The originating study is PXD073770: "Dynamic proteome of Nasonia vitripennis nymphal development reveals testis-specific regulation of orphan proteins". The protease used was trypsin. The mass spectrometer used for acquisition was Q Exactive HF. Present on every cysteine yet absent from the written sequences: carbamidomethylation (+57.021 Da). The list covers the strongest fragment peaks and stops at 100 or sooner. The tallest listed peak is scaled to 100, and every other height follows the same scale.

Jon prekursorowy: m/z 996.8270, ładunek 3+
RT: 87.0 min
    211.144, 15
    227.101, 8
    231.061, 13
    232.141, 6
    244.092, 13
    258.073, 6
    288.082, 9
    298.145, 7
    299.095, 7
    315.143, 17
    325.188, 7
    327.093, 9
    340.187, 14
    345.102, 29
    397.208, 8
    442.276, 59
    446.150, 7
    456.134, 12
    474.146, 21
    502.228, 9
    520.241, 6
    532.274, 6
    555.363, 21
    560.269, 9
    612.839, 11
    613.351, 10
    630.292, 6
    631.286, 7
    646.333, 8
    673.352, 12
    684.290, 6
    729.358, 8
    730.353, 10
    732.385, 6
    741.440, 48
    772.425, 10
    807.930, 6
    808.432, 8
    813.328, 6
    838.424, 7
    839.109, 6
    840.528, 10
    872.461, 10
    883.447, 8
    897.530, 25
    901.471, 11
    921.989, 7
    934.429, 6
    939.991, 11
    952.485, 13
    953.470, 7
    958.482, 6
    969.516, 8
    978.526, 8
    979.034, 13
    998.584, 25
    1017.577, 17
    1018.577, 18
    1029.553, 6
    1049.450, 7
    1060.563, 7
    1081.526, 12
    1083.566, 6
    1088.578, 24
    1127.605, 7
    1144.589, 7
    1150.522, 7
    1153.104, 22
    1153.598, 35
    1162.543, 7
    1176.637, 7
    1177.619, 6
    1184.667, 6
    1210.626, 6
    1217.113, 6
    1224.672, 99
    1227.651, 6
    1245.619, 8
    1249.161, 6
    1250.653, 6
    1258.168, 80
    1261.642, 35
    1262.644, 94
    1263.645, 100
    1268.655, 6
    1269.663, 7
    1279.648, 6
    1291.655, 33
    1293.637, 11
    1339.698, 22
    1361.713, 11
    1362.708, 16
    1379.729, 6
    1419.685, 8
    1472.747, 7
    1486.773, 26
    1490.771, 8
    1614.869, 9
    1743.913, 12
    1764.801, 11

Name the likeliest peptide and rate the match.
{"DDGGEPIEGYLVEKFDPETGVWLPIGR": "near certain"}

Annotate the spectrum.
y11 = 1224.67 | y22++ = 1258.17 | y4 = 442.28 | y6 = 741.44 | y20++ iso1 = 1153.60 | b4 = 345.10 | y13 = 1486.77 | y9 = 998.58 | y8 = 897.53 | y19++ = 1088.58 | y20++ = 1153.10 | y12 = 1339.70 | y5 = 555.36 | b5 = 474.15 | internal-PI = 211.14 | internal-EPI = 340.19 | internal-GGE = 244.09 | y17++ iso1 = 979.03 | b2 = 231.06 | internal-PIEGYL = 673.35 | b5-H2O = 456.13 | y15 = 1743.91 | y11++ = 612.84 | b16 = 1764.80 | y15++ = 872.46 | y14 = 1614.87 | b3 = 288.08 | internal-PIEGY = 560.27 | b4-H2O = 327.09 | y14++ iso1 = 808.43 | y17++ = 978.53 | y17-H2O++ = 969.52 | internal-GEPI = 397.21 | internal-EP = 227.10 | y16++ = 921.99 | a5 = 446.15 | y10 = 1127.61 | y20-NH3++ = 1144.59 | y25++ = 1379.73 | y22-H2O++ = 1249.16 | b7 = 684.29 | y2 = 232.14 | y14++ = 807.93 | y26+++ = 958.48 | internal-EKFD = 520.24 | b8 = 813.33